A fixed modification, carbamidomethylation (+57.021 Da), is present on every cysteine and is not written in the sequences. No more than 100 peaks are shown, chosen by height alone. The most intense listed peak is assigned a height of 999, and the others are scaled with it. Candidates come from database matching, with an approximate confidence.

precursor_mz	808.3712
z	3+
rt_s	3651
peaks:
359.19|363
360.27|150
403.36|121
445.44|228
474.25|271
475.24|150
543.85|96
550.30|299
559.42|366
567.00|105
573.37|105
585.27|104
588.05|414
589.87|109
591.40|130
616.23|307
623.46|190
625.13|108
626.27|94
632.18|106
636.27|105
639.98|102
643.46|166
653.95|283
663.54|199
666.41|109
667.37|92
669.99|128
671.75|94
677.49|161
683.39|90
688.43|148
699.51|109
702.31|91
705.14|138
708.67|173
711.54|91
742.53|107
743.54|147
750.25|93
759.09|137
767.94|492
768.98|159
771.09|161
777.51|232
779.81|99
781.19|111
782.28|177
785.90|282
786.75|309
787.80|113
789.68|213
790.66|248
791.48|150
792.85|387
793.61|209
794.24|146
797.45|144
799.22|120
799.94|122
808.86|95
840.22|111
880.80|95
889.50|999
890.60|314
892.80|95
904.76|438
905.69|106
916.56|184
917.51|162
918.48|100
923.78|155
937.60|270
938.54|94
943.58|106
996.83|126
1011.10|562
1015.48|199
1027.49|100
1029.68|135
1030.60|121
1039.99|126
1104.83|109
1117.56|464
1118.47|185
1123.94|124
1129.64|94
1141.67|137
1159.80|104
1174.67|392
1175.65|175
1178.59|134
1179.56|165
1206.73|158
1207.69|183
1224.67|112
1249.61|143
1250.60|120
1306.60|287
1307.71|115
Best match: GQHPSYDMVYAGPMPEIFPMR
P(correct): 0.99
Chemical formula: C109H159N27O30S3
Mass error: +0.4 ppm
Intensity explained: 38%
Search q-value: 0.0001
Protein's organism: Trypanosoma brucei
Neutral mass: 2422.092 Da
Annotated peaks:
- 550.30: y4
- 559.42: y9²⁺
- 588.05: y10²⁺
- 589.87: b10²⁺
- 623.46: y11²⁺
- 653.95: b12²⁺
- 663.54: y5
- 702.31: b13²⁺
- 705.14: y12²⁺
- 767.94: b14²⁺
- 889.50: y7
- 890.60: y7 isotope
- 937.60: b17²⁺
- 1011.10: b18²⁺
- 1015.48: b9
- 1117.56: y9
- 1118.47: y9 isotope
- 1174.67: y10
- 1175.65: y10 isotope
- 1178.59: b10
- 1249.61: b11
- 1250.60: b11 isotope
- 1306.60: b12
- 1307.71: b12 isotope

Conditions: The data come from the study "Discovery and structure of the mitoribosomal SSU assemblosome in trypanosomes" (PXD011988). Taxonomy: Trypanosoma brucei brucei TREU927. Sample details: strain: TREU927; material: affinity-purified mitoribosomal small subunit assembly intermediate. Enzyme: trypsin. Acquisition was done on LTQ Orbitrap Elite. Expect fragment mass errors of up to 0.5 m/z.